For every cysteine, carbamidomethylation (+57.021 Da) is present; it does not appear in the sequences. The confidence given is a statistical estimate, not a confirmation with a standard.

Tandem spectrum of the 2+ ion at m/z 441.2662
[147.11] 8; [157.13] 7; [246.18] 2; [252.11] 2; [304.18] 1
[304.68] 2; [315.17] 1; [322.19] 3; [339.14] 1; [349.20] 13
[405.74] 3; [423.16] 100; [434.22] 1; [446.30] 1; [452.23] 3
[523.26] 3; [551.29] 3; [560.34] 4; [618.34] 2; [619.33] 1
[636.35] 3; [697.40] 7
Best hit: ALHNSLVK
Est. probability: 0.90
Molecular formula: C39H68N12O11 | Calculated mass: 880.5131 Da | Mass error: +5.4 ppm | Bonds covered: 7 of 7 | Protein match: von Willebrand factor (Vwf, Q8CIZ8) | Precursor neutral mass: 880.518 Da | Termini: one end was not made by the enzyme | Stretches of unproven order: none
Labelled peaks: y1 (147.11), y2 (246.18), y4 (446.30), y5 (560.34), y6 (697.40), y6^2+ (349.20), y7^2+ (405.74), b3 (322.19), b5 (523.26), b6 (636.35), b3-H2O (304.18), b6-H2O (618.34), a2 (157.13), int(NSL) (315.17), int(HNS) (339.14), int(LHNS) (452.23)

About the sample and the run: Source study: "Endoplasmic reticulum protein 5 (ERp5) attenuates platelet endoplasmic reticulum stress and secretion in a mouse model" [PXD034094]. In terms of species, the sample is from Mus musculus. Experimental condition: genotype: wild type; material: platelet releasate; treatment: thrombin 0.5 U/ml; time: 5 min; sex: male. Proteins were cut into peptides with trypsin. MS2 spectra: HCD, acquired on Q Exactive HF.